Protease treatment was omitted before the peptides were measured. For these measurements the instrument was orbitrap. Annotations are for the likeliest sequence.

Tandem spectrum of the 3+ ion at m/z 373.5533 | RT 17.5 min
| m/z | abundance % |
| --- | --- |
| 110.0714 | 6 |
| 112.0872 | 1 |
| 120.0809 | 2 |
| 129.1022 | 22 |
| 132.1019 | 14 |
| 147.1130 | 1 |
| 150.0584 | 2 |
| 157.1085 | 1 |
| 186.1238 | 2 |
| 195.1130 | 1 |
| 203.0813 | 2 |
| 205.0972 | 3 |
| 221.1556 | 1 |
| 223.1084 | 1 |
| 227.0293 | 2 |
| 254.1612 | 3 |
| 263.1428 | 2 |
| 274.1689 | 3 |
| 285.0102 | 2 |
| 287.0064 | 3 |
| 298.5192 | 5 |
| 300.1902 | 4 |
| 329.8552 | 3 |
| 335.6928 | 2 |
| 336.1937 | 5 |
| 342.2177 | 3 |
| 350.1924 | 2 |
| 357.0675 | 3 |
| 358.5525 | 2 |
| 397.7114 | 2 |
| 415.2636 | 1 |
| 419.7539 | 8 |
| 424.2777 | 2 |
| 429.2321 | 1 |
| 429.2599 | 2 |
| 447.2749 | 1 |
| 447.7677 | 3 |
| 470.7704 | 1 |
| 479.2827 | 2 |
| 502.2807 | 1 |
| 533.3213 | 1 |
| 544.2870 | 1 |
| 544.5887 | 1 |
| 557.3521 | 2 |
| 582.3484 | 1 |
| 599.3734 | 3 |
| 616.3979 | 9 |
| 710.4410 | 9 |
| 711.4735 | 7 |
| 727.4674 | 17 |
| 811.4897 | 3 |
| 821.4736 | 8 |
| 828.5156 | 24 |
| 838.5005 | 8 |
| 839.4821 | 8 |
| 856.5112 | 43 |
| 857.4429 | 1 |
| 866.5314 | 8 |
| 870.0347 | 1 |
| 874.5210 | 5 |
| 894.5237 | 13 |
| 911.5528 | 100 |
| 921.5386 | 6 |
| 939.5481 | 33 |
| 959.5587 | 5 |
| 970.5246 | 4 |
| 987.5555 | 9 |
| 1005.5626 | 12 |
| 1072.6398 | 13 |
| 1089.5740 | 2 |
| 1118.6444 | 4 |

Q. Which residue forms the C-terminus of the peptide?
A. Leucine or isoleucine, symbol L/I.

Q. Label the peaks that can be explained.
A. 132.1019 is y1+, 263.1428 is y2+, 157.1085 is b2++, 221.1556 is b3++, 599.3734 is b5+, 300.1902 is b5++, 727.4674 is b6+, 856.5112 is b7+, 987.5555 is b8+, 424.2777 is b3-NH3+, 582.3484 is b5-NH3+, 710.4410 is b6-NH3+, 838.5005 is b7-H2O+, 839.4821 is b7-NH3+, 419.7539 is b7-H2O++, 970.5246 is b8-NH3+, 828.5156 is a7+, 959.5587 is a8+, 1118.6444 is parent+, 415.2636 is int. KTGK, 112.0872 is imm. R-NH3

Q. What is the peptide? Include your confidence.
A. RRKTGKEML
ID confidence: 99%

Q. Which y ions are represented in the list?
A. y1 and y2.